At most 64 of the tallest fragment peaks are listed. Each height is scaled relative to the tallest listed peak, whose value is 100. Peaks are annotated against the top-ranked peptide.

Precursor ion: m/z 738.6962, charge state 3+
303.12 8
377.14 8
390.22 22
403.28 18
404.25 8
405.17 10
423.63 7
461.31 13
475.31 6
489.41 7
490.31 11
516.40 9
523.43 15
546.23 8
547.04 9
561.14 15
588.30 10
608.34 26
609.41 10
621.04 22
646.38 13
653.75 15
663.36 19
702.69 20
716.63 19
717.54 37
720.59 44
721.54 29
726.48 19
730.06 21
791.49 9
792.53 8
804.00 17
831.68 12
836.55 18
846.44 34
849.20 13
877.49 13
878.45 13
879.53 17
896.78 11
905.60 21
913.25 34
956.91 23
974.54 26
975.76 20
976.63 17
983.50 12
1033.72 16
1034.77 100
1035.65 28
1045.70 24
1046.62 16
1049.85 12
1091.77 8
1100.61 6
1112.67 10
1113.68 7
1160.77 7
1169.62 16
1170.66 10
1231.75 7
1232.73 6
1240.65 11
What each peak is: {"b(3)": 377.14, "y(4)": 390.22, "y(5)": 461.31, "b(4)": 490.31, "y(6)": 608.34, "y(6) M+1": 609.41, "y(12)^2": 621.04, "b(14)^2": 804.00, "y(8)": 836.55, "b(7)": 846.44, "b(15)^2": 877.49, "b(16)^2": 913.25, "b(8)": 974.54, "y(9)": 983.50, "b(19)^2": 1034.77, "b(9)": 1045.70, "b(9) M+1": 1046.62, "y(10)": 1112.67, "y(10) M+1": 1113.68, "y(11)": 1169.62, "y(11) M+1": 1170.66, "b(11)": 1231.75, "b(11) M+1": 1232.73, "y(12)": 1240.65}
Possible identities:
1. [Carbamidomethyl]-VYGLNEIQAGEM[Oxidation]VEFASGVK | uncertain
2. VYGLNE[Carbamidomethyl]IQAGEM[Oxidation]VEFASGVK | outside chance
Precursor neutral mass: 2213.067 Da

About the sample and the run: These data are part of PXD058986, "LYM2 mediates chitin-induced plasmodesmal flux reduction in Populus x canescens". Species of origin: Populus tremula x Populus alba. The study asks whether poplar LYM2 paralogs and PcLYM2-2 splice variants are made as proteins and bind chitin. Leaf protein extracts of soil-grown grey poplar were enriched on chitin magnetic beads, and the pull-downs were separated by SDS-PAGE, digested in-gel and analysed by LC-MS/MS; there is no control group. Sample details: strain: INRA 717-1B4; material: leaf; extract: chitin bead affinity pull-down, SDS-PAGE gel slice in-gel tryptic digest. Proteins were digested with trypsin. Analysis was carried out on LTQ Orbitrap Velos. Fragment masses are of low resolution, good to about 0.5 m/z.